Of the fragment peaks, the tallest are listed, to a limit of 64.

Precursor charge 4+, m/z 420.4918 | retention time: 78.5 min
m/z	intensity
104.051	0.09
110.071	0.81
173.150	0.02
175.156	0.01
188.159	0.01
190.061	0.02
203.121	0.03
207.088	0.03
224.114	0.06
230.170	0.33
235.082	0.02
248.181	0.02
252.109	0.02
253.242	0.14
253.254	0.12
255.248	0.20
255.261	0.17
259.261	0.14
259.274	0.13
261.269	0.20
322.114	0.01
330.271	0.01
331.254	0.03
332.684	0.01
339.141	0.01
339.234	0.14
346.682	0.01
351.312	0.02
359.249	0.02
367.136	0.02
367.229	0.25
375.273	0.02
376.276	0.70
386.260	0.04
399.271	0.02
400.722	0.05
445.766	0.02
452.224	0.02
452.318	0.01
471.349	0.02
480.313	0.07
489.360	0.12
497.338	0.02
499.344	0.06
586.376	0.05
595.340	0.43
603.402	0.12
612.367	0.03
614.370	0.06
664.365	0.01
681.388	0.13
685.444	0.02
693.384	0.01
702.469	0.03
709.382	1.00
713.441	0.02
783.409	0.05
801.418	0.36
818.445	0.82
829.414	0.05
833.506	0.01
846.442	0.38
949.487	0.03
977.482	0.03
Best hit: [+229.1629]-HLDNHMVNIK[+229.1629] (near certain, 99%)
Intensity explained: 73% | Bonds covered: 9 of 9 | Species: Mytilus galloprovincialis | Order not fixed by the main ion series: none
Identified fragments: 376.276 y1, 489.360 y2, 603.402 y3, 702.469 y4, 833.506 y5, 367.229 b1, 480.313 b2, 595.340 b3, 709.382 b4, 846.442 b5, 977.482 b6, 359.249 y1-NH3, 471.349 y2-H2O, 586.376 y3-NH3, 685.444 y4-NH3, 346.682 b4-NH3++, 829.414 b5-NH3, 339.234 a1, 452.318 a2, 681.388 a4, 818.445 a5, 949.487 a6, 224.114 internal NH-CO, 252.109 internal NH, 367.136 internal DNH, 104.051 imm. M, 110.071 imm. H, 230.170 tag ion

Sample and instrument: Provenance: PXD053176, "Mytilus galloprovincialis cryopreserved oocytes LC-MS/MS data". The sample under study is from Mytilus galloprovincialis. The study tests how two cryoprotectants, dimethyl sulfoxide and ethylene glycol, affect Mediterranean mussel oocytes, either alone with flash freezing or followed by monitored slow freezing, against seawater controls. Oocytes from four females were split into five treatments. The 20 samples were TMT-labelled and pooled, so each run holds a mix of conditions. Digestion of the proteins employed trypsin. Source instrument: LTQ Orbitrap Elite.